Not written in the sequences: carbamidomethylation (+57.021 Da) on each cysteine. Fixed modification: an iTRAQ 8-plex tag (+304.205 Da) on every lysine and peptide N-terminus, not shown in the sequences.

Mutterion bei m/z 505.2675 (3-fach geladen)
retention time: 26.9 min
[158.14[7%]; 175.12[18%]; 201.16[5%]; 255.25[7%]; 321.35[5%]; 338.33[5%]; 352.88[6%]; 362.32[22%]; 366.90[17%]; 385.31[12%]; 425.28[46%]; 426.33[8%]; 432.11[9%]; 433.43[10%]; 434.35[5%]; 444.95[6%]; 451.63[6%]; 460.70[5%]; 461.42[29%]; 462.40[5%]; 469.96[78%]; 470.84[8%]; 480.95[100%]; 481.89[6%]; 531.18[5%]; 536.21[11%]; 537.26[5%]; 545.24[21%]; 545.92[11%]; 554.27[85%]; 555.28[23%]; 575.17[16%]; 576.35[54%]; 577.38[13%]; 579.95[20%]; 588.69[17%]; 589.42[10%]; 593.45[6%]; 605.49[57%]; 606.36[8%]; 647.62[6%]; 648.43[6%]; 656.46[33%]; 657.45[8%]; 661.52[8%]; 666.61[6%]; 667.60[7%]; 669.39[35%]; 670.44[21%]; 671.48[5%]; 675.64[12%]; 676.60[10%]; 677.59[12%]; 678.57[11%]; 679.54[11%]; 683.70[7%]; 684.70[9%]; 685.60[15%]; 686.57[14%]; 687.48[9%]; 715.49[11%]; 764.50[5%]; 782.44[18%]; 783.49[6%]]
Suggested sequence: GVDRIDESYR
Reliability: 99%
Other possibilities: none
Mods: only the fixed ones; Calculated monoisotopic mass: 1512.7839 Da; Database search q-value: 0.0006; From protein: SEC23-interacting protein (Sec23ip, A6IA18); Location: 800-809; Measured neutral mass: 1512.781 Da; Stretches of unproven order: none
Matched peaks:
158.14  y1-NH3
175.12  y1
338.33  y2
362.32  b1
366.90  b4 2+
425.28  y3
426.33  y3 13C
433.43  a2
461.42  b2
462.40  b2 13C
469.96  y7 2+
480.95  b6 2+
545.24  b7 2+
554.27  y4
555.28  y4 13C
576.35  b3
577.38  b3 13C
579.95  b8-H2O 2+
661.52  b9-H2O 2+
669.39  y5
715.49  b4-NH3
782.44  y6
783.49  y6 13C

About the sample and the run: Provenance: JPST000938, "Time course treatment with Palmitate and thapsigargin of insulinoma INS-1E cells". Source species: Rattus rattus. Sample details: material: INS-1E insulinoma cells; strain: INS-1E. Enzyme used for proteolysis: trypsin. Acquired on LTQ Orbitrap Velos with CID. Fragment tolerance: 0.5 m/z.